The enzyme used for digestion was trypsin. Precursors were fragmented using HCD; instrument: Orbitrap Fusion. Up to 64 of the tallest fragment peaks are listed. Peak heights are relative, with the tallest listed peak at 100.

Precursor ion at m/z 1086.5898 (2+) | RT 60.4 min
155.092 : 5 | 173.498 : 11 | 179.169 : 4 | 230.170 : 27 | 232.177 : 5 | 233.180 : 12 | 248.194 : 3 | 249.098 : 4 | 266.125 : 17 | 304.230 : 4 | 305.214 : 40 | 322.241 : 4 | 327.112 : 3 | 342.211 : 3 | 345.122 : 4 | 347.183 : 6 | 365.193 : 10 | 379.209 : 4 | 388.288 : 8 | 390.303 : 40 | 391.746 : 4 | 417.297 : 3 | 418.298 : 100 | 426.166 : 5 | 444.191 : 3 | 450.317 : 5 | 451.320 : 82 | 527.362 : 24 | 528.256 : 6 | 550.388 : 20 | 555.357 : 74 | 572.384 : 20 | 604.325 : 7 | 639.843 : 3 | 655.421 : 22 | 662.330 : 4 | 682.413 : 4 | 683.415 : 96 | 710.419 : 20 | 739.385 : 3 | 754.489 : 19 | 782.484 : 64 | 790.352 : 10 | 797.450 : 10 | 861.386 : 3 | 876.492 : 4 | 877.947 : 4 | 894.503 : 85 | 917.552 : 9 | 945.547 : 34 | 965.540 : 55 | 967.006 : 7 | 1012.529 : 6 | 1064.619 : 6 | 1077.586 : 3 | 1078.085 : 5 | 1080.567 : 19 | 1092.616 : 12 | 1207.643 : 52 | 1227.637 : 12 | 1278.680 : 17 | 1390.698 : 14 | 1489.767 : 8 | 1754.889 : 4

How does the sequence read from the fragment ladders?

With m/z 1086.5898 and charge 2+, the precursor has a neutral mass of 2171.165 Da.

y-ion series, C-terminus onward, starting at 19.018 (water plus a proton):
y1 451.320: +432.302 = K(+304.21)
y2 550.388: +99.068 = V
y3 710.419: +160.031 = C(+57.02)
y4 797.450: +87.031 = S
y5 894.503: +97.053 = P
y6 965.540: +71.037 = A
y7 1080.567: +115.027 = D
y8 1227.637: +147.070 = F
y9 1390.698: +163.061 = Y
y10 1489.767: +99.069 = V
y12 1754.889: +265.122 = perhaps H + Q (order unknown)
Difference between MH+ and the last y ion: 417.28 = L/I with the terminal +304.21

b series | from N-terminus | start H+ (1.007):
b1 418.298: +417.291 = L/I with the terminal +304.21
b2 555.357: +137.059 = H
b3 683.415: +128.058 = Q
b4 782.484: +99.069 = V
b5 945.547: +163.063 = Y
b6 1092.616: +147.069 = F
b7 1207.643: +115.027 = D
b8 1278.680: +71.037 = A

The peptide comes out as [TMTpro]-LHQVYFDAPSC[Carbamidomethyl]VK[TMTpro], calculated mass 2171.169 Da. Telling L from I takes more than these masses.

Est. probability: 99%
Labelled peaks: 266.125 [int HQ], 305.214 [whole tag], 327.112 [int PSC[Carbamidomethyl]-H2O], 345.122 [int PSC[Carbamidomethyl]], 365.193 [int HQV], 390.303 [a1], 418.298 [b1], 426.166 [int YFD], 444.191 [int PSC[Carbamidomethyl]V], 451.320 [y1], 527.362 [a2], 528.256 [int HQVY], 550.388 [y2], 555.357 [b2], 604.325 [b7++], 639.843 [b8++], 655.421 [a3], 683.415 [b3], 710.419 [y3], 754.489 [a4], 782.484 [b4], 797.450 [y4], 876.492 [y5-H2O], 877.947 [y12++], 894.503 [y5], 917.552 [a5], 945.547 [b5], 965.540 [y6], 1064.619 [a6], 1077.586 [p-H2O++], 1078.085 [p-NH3++], 1080.567 [y7], 1092.616 [b6], 1207.643 [b7], 1227.637 [y8], 1278.680 [b8], 1390.698 [y9], 1489.767 [y10], 1754.889 [y12]